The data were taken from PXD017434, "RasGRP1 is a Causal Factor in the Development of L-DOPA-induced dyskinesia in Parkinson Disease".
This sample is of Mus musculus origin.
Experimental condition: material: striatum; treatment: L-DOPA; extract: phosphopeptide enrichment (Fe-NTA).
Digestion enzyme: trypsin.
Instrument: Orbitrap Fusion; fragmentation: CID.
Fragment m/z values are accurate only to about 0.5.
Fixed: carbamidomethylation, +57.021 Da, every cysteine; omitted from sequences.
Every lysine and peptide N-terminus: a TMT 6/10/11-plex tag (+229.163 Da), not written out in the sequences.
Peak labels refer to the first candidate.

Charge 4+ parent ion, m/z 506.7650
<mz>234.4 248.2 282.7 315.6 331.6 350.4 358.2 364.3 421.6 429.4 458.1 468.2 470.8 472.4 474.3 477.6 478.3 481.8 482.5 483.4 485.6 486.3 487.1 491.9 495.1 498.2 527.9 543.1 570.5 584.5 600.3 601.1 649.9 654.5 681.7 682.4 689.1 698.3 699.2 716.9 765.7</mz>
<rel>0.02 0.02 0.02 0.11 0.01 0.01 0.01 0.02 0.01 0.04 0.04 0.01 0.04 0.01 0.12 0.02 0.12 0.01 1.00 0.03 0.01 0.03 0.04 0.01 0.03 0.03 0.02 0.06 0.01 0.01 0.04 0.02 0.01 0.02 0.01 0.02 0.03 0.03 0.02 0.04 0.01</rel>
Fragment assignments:
y3 2+: 315.6
y5 2+: 429.4
y7 2+: 543.1
y8 2+: 600.3
b2: 495.1
b2 2+: 248.2
b5 2+: 470.8
b6 2+: 527.9
b9 2+: 698.3
b3-H3PO4 2+: 282.7
b2-NH3 or y10-H3PO4 3+: 478.3
parent-H3PO4 4+: 482.5
Ranked matches:
  QHS[Phospho]YDNILDKPR: 0.98
Modified residues: phosphorylation on S3
Chemical formula: C80[13C]8H141N22[15N]2O28P
Calculated mass: 2023.0294 Da
Precursor mass error: +0.7 ppm
Explained intensity: 70%
Backbone bonds with an ion: 6 of 11
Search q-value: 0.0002
From protein: Glutamate receptor ionotropic, NMDA 2A (Grin2a, P35436)
Position in protein: 1289-1300
Order not shown by the fragments: Q1-H2, S3-Y4, L8-D9, K10-R12